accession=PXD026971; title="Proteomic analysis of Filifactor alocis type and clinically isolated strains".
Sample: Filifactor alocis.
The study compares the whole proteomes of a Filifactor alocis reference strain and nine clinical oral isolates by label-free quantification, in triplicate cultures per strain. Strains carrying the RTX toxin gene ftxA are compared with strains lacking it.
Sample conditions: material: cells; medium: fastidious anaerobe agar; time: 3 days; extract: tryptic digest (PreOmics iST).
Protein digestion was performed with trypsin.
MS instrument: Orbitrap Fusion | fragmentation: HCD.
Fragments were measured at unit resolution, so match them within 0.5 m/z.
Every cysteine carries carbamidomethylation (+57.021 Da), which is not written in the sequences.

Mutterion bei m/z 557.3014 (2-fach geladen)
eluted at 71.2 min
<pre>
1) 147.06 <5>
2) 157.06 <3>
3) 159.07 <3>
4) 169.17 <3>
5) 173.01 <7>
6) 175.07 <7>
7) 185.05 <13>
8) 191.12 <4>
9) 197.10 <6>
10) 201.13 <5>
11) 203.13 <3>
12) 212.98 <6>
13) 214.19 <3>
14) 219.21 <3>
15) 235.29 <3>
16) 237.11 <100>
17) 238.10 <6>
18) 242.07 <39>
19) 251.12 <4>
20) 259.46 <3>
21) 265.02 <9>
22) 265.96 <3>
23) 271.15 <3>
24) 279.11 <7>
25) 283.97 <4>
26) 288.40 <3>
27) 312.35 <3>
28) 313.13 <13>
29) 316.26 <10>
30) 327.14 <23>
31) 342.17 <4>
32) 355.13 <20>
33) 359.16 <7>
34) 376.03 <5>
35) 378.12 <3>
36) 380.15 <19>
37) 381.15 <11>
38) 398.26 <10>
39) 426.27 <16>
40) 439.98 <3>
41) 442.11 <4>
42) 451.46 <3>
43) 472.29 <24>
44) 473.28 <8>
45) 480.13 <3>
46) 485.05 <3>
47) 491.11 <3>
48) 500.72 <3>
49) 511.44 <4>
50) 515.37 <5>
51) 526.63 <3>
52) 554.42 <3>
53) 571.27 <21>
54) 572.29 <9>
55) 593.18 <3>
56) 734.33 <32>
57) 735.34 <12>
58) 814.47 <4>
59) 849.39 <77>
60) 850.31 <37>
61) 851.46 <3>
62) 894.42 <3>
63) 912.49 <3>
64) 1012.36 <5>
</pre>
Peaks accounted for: 157.06 = y1-H2O+, 175.07 = y1+, 237.11 = a2+, 265.02 = b2+, 271.15 = y2-NH3+, 342.17 = y3-NH3+, 359.16 = y3+, 380.15 = b3+, 472.29 = y4+, 473.28 = y4+ M+1, 571.27 = y5+, 572.29 = y5+ M+1, 734.33 = y6+, 735.34 = y6+ M+1, 849.39 = y7+, 850.31 = y7+ M+1
Peptide call: TYDYVLALR [firm, 99%]
Theoretical neutral mass: 1112.5866 Da; Share of listed intensity explained: 55%; Backbone bonds with an ion: 6 of 8; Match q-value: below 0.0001; Protein match: GMP synthase [glutamine-hydrolyzing] (guaA, D6GQT5); Organism: Filifactor alocis; Residues whose order the peaks leave open: T1-Y2, A7-L8